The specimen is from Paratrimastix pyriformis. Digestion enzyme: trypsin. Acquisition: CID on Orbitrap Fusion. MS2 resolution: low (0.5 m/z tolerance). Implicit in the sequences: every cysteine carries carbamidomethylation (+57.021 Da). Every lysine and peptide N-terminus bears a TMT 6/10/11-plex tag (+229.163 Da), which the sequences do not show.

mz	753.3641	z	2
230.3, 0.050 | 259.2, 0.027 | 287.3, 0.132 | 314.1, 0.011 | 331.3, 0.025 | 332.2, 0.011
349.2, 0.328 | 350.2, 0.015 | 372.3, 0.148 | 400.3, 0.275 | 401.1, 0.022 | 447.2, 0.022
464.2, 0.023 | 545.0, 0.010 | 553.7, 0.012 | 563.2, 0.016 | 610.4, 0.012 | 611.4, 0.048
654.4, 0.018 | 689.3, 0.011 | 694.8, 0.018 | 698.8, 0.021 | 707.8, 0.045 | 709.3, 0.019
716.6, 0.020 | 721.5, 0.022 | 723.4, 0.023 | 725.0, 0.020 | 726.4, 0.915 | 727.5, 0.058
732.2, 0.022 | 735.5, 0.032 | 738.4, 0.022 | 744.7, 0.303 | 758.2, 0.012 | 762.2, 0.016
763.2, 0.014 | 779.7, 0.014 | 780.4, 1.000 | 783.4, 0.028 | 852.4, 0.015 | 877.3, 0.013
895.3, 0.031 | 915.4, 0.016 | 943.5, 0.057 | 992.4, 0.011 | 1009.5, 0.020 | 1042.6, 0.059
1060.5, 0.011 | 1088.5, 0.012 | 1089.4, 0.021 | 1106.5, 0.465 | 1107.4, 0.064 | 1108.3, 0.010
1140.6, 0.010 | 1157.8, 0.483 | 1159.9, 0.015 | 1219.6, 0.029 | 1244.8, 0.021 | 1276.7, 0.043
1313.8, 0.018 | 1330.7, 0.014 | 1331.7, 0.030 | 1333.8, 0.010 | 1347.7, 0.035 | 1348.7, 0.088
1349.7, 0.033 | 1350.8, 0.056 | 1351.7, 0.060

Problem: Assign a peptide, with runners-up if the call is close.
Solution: GLPNDGCVDSSR 0.99

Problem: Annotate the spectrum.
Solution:
* 259.2 = a1
* 287.3 = b1
* 331.3 = y3-H2O
* 349.2 = y3
* 350.2 = y3 isotope
* 372.3 = a2
* 400.3 = b2
* 401.1 = b2 isotope
* 447.2 = y4-NH3
* 464.2 = y4
* 611.4 = b4
* 723.4 = y6
* 726.4 = b5
* 727.5 = b5 isotope
* 744.7 = p-H2O^2+
* 780.4 = y7
* 783.4 = b6
* 895.3 = y8
* 943.5 = b7
* 1009.5 = y9
* 1042.6 = b8
* 1089.4 = y10-NH3
* 1106.5 = y10
* 1107.4 = y10 isotope
* 1219.6 = y11
* 1331.7 = b11

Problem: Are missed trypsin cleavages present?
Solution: There are none.

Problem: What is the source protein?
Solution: Uncharacterized protein (PAPYR_1154, A0ABQ8US92), residues 45 to 56.

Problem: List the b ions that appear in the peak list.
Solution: b1, b2, b4, b5, b6, b7, b8 and b11.